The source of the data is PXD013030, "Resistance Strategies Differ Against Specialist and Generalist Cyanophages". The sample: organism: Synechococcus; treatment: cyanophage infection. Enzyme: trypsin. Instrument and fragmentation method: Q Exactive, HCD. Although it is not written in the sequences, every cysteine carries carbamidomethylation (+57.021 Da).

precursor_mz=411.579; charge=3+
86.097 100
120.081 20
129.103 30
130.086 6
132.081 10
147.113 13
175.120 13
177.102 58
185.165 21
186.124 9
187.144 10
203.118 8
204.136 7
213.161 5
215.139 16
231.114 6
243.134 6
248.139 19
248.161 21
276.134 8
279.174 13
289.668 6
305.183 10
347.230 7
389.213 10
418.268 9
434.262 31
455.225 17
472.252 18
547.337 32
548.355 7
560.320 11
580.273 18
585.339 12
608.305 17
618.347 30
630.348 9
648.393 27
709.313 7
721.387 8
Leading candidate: GKTANITLSVTK, 0.99
Modified residues: none; Formula: C53H97N15O18; Monoisotopic mass: 1231.7136 Da; Matched intensity: 46%; Backbone bonds with an ion: 7 of 11; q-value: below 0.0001; Observed mass: 1231.715 Da; Residues whose order the peaks leave open: G1-K2, T3-N5, T7-L8
Ion assignments: {"imm(L/I)": 86.097, "y1-18": 129.103, "y1-17": 130.086, "y1": 147.113, "b2": 186.124, "internal IT-28": 187.144, "internal IT": 215.139, "y2": 248.161, "y3": 347.230, "y4": 434.262, "b5-17": 455.225, "b5": 472.252, "b6": 585.339, "y6": 648.393}